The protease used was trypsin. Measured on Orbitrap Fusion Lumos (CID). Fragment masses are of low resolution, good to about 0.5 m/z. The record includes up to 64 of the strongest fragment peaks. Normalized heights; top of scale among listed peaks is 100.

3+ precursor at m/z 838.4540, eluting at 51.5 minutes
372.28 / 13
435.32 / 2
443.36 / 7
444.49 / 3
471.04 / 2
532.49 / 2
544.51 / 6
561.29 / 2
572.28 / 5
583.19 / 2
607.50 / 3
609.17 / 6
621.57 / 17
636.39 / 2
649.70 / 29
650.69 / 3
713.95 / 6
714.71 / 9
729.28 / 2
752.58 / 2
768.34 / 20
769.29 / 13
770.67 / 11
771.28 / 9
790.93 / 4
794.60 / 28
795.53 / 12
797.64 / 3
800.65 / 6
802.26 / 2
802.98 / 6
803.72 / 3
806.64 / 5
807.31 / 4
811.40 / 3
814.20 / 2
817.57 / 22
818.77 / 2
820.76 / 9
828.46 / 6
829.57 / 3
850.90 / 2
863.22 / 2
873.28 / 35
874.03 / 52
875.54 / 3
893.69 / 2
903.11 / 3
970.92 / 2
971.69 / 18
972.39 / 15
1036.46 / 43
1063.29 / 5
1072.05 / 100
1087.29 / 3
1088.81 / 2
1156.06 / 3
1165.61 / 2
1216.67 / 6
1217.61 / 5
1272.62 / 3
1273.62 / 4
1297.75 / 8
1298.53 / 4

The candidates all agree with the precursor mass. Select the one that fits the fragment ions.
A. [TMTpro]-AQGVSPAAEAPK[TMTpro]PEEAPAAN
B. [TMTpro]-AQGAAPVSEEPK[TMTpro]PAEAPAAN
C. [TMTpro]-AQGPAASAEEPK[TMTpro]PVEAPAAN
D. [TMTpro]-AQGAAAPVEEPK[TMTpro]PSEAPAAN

Option C.

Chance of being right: 99%
Ion assignments: y4 (372.28) | y5 (443.36) | y5 isotope (444.49) | b3 (561.29) | y6 (572.28) | y10++ (649.70) | y11++ (713.95) | y8 (768.34) | b6 (800.65) | y13++ (814.20) | b12++ (873.28) | b14++ (971.69) | b15++ (1036.46) | b16++ (1072.05) | b10 (1216.67) | b10 isotope (1217.61) | y10 (1297.75)